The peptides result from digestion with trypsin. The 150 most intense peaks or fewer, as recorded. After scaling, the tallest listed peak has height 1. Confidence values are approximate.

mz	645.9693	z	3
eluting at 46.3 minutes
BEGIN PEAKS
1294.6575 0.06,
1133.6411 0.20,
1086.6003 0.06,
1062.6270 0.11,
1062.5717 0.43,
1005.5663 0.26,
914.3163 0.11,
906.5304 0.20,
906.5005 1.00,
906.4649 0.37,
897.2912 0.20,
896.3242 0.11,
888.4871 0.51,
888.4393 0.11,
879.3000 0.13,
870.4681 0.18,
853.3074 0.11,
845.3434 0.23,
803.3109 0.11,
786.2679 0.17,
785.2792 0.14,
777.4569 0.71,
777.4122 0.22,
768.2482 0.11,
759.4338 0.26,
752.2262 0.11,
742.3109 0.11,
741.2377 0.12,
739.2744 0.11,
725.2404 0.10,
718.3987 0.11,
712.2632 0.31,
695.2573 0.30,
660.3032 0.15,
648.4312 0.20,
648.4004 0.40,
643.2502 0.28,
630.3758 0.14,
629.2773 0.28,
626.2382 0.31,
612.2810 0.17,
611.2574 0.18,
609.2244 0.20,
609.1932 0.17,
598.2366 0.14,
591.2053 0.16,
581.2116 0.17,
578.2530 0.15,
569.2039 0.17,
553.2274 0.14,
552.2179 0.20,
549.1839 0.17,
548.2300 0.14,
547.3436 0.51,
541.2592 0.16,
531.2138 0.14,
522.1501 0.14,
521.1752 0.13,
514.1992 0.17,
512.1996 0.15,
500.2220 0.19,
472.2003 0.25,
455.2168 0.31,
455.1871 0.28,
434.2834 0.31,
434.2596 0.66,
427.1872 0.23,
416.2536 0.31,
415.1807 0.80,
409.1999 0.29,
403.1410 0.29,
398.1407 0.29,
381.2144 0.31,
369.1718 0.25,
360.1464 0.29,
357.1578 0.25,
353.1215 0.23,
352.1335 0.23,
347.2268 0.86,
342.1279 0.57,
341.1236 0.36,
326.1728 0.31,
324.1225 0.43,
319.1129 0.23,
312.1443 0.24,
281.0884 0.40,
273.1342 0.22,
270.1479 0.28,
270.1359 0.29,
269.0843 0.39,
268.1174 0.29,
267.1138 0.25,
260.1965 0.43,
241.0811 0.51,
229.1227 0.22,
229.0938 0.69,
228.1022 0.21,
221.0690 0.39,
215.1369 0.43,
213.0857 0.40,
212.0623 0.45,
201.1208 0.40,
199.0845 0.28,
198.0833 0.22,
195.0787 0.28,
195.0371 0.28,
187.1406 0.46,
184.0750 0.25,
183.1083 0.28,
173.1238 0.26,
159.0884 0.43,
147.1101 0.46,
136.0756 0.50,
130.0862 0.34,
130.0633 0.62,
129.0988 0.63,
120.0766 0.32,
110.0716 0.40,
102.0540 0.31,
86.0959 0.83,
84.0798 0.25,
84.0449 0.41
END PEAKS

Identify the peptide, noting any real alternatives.
* NNWGNGC(+57.02)AGVEETLSSLK [near certain, 99%]

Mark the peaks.
347.2268	y3
86.0959	imm. L/I
415.1807	b3
777.4569	y7
229.0938	b2
434.2596	y4
342.1279	internal EET-H2O
888.4871	y8-H2O
547.3436	y5
147.1101	y1
212.0623	b2-NH3
260.1965	y2
1062.5717	y10
84.0449	imm. E-H2O
648.4004	y6
906.4649	y8
130.0862	y1-NH3
102.0540	imm. E
626.2382	b6-NH3
416.2536	y4-H2O
403.1410	internal NGC(+57.02)A
360.1464	internal EET
398.1407	b3-NH3
643.2502	b6
759.4338	y7-H2O
1005.5663	y9
84.0798	imm. K-NH3
472.2003	b4
1133.6411	y11
569.2039	b5-NH3
786.2679	b7-NH3
630.3758	y6-H2O
785.2792	b7-H2O
803.3109	b7
914.3163	b9-NH3

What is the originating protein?
Outer membrane protein (EGW01_02760, A0A3N5CHN3, Helicobacter pylori), residues 401 to 418; the same sequence is also encoded elsewhere (other genes: 5).

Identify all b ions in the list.
b2, b3, b4, b6 and b7.

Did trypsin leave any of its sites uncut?
Count: 0.

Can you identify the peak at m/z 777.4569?
m/z 777.4569: y7, the last 7 residues (ETLSSLK), charge 1+.